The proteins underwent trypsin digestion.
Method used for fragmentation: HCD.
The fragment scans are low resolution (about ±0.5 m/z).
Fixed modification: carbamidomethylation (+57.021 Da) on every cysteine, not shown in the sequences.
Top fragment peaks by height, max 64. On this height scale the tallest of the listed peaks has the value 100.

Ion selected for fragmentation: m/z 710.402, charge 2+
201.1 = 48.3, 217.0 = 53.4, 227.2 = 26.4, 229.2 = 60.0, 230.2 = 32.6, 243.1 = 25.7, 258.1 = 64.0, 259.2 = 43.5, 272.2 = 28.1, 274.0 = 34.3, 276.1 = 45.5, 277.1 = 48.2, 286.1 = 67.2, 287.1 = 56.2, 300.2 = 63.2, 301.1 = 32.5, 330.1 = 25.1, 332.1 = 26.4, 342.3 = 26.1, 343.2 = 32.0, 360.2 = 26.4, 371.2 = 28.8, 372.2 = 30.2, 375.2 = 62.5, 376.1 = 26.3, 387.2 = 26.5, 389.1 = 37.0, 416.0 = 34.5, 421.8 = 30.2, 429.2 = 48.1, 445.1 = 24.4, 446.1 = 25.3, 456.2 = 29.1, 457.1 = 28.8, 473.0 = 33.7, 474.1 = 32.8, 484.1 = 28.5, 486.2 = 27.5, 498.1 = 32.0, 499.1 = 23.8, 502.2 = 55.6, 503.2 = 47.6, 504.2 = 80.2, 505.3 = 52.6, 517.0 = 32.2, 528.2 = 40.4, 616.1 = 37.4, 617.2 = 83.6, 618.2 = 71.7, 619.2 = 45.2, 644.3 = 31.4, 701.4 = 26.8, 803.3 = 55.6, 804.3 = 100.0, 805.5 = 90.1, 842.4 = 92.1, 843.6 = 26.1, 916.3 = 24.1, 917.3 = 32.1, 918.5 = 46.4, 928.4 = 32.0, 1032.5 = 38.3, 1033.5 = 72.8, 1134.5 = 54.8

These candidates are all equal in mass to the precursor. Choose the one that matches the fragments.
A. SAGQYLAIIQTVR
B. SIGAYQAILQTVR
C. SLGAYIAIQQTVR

Answer: B (SIGAYQAILQTVR). Matching b and y ions: 7 for A, 9 for B and 7 for C.

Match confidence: 99%
Fragment annotation:
- b2, 201.1
- b3, 258.1
- y2, 274.0
- y3, 375.2
- y4-17, 486.2
- y5, 616.1
- parent-18^2+, 701.4
- b8, 804.3
- b9, 917.3
- y8, 928.4